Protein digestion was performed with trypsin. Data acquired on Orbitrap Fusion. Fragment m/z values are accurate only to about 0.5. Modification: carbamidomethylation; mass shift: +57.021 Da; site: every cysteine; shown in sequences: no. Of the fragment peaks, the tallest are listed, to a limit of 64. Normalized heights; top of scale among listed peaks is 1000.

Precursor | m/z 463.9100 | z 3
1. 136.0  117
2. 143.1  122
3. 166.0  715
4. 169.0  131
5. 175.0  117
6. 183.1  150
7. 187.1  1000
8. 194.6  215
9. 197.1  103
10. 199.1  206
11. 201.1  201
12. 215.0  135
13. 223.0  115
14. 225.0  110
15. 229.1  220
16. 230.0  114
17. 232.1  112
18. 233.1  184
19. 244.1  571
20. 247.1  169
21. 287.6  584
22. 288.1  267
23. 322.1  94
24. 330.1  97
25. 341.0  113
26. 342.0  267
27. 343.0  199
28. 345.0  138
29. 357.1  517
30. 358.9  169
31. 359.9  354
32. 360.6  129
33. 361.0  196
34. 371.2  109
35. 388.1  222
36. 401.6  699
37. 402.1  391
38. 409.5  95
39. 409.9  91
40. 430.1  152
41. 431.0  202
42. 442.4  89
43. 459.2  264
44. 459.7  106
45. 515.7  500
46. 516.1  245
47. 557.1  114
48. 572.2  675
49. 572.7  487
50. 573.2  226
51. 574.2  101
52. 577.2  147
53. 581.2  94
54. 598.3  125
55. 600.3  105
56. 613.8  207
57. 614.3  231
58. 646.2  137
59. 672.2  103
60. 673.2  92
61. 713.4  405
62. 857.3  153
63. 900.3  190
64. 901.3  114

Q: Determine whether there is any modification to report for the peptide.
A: Yes, the peptide carries oxidation on M2.

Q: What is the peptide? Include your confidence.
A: VM(+15.99)IIDLDADRGR (confidence 0.99)

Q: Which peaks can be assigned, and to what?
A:
y1	175.0
y2	232.1
y3	388.1
y5²⁺	287.6
y7²⁺	401.6
y8²⁺	459.2
y9²⁺	515.7
y10²⁺	572.2
y11²⁺	646.2
b2	247.1
b2-H2O	229.1

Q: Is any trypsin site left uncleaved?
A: Missed cleavages: 1; C-terminal to R10.

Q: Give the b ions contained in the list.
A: b2.

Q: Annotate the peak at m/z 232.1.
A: The signal at m/z 232.1 corresponds to y2, namely the last 2 residues (GR), charge 1+.